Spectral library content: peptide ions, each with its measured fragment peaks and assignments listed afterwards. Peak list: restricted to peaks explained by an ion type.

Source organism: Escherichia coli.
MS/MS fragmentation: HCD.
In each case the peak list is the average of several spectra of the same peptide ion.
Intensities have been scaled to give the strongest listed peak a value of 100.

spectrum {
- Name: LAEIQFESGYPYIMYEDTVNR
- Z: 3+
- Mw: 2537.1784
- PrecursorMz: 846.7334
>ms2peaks
175.119[37] (y1)
185.129[29] (b2)
242.150[22] (internal-IQ)
314.172[28] (b3)
374.209[30] (internal-PYI)
489.278[51] (y4)
604.305[49] (y5)
733.346[52] (y6)
896.410[100] (y7)
1027.450[93] (y8)
1138.536[36] (b10)
1140.536[43] (y9)
1400.653[26] (y11)
}
Confidence: very high

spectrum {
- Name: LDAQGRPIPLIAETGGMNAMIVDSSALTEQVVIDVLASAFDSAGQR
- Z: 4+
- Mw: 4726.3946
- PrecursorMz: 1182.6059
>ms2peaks
120.081[5] (imm F)
175.120[14] (y1)
228.135[6] (internal-QV)
258.109[5] (internal-EQ)
360.200[23] (y3)
431.237[14] (y4)
458.226[5] (internal-TEQV)
518.269[46] (y5)
587.853[7] (b11++)
623.368[11] (b12++)
633.297[29] (y6)
641.338[9] (b6)
687.893[8] (b13++)
780.365[67] (y7)
795.437[15] (b16++)
851.400[49] (y8)
851.478[31] (b8)
860.957[6] (b17++)
861.460[7] (b17++ M+1)
917.980[9] (b18++)
920.424[5] (y9-H2O)
938.435[100] (y9)
944.493[6] (b19-H2O++)
944.991[9] (b19-NH3++)
953.498[62] (b19++)
991.460[6] (y10-H2O)
1009.472[91] (y10)
1010.018[5] (b20-H2O++)
1019.019[18] (b20++)
1061.616[15] (b10)
1067.051[7] (b21-NH3++)
1075.561[15] (b21++)
1122.557[51] (y11)
1125.093[6] (b22++)
1125.588[11] (y44++++)
1174.702[22] (b11)
1221.624[17] (y12)
1245.735[16] (b12)
1296.656[7] (b26-NH3++)
1336.653[32] (y13)
1374.778[13] (b13)
1449.736[25] (y14)
1475.824[9] (b14)
1548.806[21] (y15)
1720.907[6] (b17)
}
Confidence: very high